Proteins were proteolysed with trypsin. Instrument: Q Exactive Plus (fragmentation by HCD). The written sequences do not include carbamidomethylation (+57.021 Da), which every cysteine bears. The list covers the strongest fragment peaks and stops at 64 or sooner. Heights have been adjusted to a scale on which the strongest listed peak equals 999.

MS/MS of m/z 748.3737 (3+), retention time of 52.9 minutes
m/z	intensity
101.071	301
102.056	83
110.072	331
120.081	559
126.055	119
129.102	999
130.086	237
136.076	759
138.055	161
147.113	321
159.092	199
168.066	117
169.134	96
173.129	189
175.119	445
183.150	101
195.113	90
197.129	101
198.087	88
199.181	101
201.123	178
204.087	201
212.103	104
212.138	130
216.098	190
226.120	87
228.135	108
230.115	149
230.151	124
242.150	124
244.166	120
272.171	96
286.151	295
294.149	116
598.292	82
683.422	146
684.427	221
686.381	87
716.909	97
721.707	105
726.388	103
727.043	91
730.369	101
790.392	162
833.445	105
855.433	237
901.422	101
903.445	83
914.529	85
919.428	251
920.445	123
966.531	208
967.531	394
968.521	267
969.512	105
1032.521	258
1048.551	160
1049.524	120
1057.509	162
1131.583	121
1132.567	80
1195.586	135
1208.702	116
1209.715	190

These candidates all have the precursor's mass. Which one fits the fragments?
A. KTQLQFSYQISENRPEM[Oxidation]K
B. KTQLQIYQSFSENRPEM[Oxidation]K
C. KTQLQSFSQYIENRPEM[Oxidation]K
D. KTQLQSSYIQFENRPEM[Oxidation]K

Choice C, KTQLQSFSQYIENRPEM[Oxidation]K.

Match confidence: confident, 99%
Identified fragments: imm(Q) at 101.071, imm(E) at 102.056, imm(F) at 120.081, y_1-18 at 129.102, y_1-17 at 130.086, imm(Y) at 136.076, y_1 at 147.113, y_3^2 at 212.103, b_2-18 at 212.138, b_2 at 230.151, y_2 at 294.149, y_9^2 at 598.292, b_6 at 686.381, y_6-64 at 726.388, prec-64^3 at 727.043, y_6 at 790.392, b_7 at 833.445, y_7-64 at 855.433, y_7-18 at 901.422, b_8-17 at 903.445, y_7 at 919.428, y_8-64 at 968.521, y_8 at 1032.521, b_9 at 1048.551, y_9-64 at 1131.583, y_9 at 1195.586